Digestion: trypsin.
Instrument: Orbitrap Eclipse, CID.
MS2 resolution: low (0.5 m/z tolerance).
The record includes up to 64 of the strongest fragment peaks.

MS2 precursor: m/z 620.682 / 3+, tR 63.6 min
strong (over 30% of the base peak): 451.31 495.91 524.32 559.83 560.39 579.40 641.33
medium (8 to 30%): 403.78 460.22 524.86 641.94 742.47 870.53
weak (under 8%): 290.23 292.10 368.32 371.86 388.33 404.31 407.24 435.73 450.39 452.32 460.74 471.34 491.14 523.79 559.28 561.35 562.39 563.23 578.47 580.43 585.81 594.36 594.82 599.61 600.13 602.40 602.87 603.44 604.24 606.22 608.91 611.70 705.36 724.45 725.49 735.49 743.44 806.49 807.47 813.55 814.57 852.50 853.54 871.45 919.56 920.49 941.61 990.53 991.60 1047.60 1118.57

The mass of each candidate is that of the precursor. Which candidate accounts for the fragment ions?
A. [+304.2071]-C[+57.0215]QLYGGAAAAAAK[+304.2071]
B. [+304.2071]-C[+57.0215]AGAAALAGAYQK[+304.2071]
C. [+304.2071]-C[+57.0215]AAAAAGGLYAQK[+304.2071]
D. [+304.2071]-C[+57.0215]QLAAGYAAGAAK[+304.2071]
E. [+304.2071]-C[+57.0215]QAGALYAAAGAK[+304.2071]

(B)
Matched b and y ion counts: 7 for A, 18 for B, 6 for C, 1 for D and 3 for E.

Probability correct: 0.99
Annotation: 559.83 b10^2; 524.32 b9^2; 579.40 y2; 451.31 y1; 495.91 b8^2; 641.33 b11^2; 460.22 b7^2; 742.47 y3; 870.53 y5; 403.78 b6^2; 580.43 y2 M+1; 743.44 y3 M+1; 452.32 y1 M+1; 806.49 b6; 813.55 y4; 919.56 b7; 990.53 b8; 562.39 y2-NH3; 371.86 y3^2; 871.45 y5 M+1; 1118.57 b10; 941.61 y6; 705.36 b12^2; 853.54 y5-NH3; 471.34 y6^2; 725.49 y3-NH3; 435.73 y5^2; 807.47 b6 M+1; 563.23 y2-NH3 M+1; 991.60 b8 M+1; 1047.60 b9; 814.57 y4 M+1; 920.49 b7 M+1